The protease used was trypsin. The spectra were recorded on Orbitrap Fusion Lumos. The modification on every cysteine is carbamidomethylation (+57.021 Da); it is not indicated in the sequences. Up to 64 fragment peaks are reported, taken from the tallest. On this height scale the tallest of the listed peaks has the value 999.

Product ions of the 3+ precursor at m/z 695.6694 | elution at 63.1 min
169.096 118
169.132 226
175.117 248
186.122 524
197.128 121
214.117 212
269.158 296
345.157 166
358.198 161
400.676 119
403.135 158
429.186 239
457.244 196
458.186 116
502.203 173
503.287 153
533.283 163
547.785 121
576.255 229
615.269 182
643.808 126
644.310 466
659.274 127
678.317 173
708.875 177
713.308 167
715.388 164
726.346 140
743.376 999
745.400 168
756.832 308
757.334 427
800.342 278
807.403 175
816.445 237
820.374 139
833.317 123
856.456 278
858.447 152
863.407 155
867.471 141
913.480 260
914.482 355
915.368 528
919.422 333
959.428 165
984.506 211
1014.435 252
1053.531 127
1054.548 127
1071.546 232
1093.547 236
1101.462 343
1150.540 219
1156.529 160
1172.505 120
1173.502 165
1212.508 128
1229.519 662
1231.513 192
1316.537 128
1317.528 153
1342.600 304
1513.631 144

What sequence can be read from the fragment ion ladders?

The neutral mass of the precursor (m/z 695.6694, 3+) is 2083.986 Da.

y series, read from the C-terminus, starting from water plus a proton (19.018):
y2 269.158: +250.140 = a gap that may be H + L/I (this step gives no order)
y3 429.186: +160.028 = C(+57.02)
y4 576.255: +147.069 = F
y5 713.308: +137.053 = H
y6 800.342: +87.034 = S
y7 915.368: +115.026 = D
y8 1014.435: +99.067 = V
y9 1101.462: +87.027 = S
y10 1172.505: +71.043 = A
y11 1229.519: +57.014 = G
y12 1342.600: +113.081 = L/I
Whole peptide (MH+) minus the last y ion: 742.39 = an open gap

In the b series, reading runs from the N-terminus and begins at a proton (1.007):
b(n) 644.310: +643.303 = an open gap
b(n) 743.376: +99.066 = V
b(n) 856.456: +113.080 = L/I
b(n) 913.480: +57.024 = G
b(n) 984.506: +71.026 = A
b(n) 1071.546: +87.040 = S

Partial sequence: [gap 643.303]VLGASVDSHFC[gap 250.140]. Each L may be isoleucine.

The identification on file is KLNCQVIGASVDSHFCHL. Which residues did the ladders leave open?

The gap of 643.303 is KLNC[Carbamidomethyl]Q, calculated 643.311.
The gap of 250.140 is HL, calculated 250.143.
Whole peptide: calculated 2083.993 Da, measured 2083.986.

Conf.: confident
Fragment assignments: 743.38 b6+; 1229.52 y11+; 915.37 y7+; 644.31 b5+; 1101.46 y9+; 1342.60 y12+; 269.16 y2+; 800.34 y6+; 856.46 b7+; 913.48 b8+; 1014.44 y8+; 429.19 y3+; 1071.55 b10+; 576.26 y4+; 984.51 b9+; 457.24 b8++; 615.27 y11++; 502.20 internal NCQV; 678.32 b13-NH3++; 713.31 y5+; 1173.50 y10+ M+1; 403.14 internal NCQ; 726.35 b6-NH3+; 1053.53 b10-H2O+; 1172.51 y10+; 400.68 y6++; 458.19 y7++